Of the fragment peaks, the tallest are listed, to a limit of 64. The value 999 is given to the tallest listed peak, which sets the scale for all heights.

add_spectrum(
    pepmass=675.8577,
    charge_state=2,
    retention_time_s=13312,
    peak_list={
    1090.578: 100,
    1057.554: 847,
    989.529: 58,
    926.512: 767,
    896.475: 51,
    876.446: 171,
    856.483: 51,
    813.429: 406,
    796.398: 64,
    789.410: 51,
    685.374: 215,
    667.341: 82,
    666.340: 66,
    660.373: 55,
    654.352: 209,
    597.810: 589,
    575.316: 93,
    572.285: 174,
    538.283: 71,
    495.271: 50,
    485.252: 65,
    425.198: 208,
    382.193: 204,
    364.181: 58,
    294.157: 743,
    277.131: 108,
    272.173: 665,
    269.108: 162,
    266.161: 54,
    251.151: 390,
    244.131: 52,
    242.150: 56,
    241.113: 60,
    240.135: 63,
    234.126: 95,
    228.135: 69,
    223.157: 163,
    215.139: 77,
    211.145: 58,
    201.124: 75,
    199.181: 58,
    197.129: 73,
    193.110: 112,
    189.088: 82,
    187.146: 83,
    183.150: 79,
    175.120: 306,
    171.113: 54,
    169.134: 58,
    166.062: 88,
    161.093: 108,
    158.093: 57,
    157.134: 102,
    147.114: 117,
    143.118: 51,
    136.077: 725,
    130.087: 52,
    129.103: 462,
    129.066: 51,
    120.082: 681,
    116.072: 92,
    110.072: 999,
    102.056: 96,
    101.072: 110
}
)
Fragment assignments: 101.072 [immonium Q]; 110.072 [immonium H]; 120.082 [immonium F]; 129.103 [a1]; 136.077 [immonium Y]; 158.093 [y1-NH3]; 175.120 [y1]; 201.124 [int IS]; 241.113 [int HM-CO]; 242.150 [int LQ]; 266.161 [a2]; 269.108 [int HM]; 294.157 [b2]; 382.193 [int HML]; 425.198 [b3]; 485.252 [y3]; 538.283 [b4]; 572.285 [y4]; 597.810 [y9++]; 666.340 [b5]; 667.341 [precursor-NH3++]; 685.374 [y5]; 796.398 [y6-NH3]; 813.429 [y6]; 926.512 [y7]; 1057.554 [y8]
Peptide matches:
* [Carbamyl]-LHMLQISYFR (confidence 99%)
PTMs: carbamylation on the N-terminus
Molecular formula: C62H95N17O15S
Calculated mass: 1349.6914 Da
Cleavages seen: 8 of 9
Source protein: Endothelial protein C receptor (PROCR, Q9UNN8)
Position in protein: 28-37
Protein's organism: Homo sapiens
Residues the ladder does not order: Y8-F9

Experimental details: Sample source (organism): Homo sapiens. Recorded for this sample: material: cell line; strain: TYKNU. The digesting enzyme was trypsin. The peptide ions were fragmented by HCD.